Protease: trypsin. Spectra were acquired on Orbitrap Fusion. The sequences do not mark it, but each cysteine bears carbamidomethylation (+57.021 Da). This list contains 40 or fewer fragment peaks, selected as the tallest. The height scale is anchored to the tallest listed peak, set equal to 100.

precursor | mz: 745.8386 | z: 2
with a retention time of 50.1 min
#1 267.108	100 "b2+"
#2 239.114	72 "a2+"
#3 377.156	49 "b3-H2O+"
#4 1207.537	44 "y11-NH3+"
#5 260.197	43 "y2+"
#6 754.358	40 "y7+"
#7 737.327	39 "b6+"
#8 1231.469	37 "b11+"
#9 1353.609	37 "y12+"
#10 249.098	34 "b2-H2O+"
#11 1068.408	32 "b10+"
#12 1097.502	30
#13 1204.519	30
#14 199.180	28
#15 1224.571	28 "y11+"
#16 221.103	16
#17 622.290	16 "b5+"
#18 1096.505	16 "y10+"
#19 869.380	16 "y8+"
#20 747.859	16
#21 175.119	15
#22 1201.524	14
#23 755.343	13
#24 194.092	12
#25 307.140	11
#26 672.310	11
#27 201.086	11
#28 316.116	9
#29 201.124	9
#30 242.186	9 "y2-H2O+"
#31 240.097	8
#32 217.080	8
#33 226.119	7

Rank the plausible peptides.
HEQNLDCGGGYIK (firm, 99%)

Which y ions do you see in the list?
y2, y7, y8, y10, y11 and y12.

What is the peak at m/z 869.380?
The peak at m/z 869.380 is the ion y8+, which here means the last 8 residues (DCGGGYIK), charge 1+.

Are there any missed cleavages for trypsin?
It has none.

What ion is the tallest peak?
m/z 267.108 is assigned as b2+, that is, the first 2 residues (HE), charge 1+.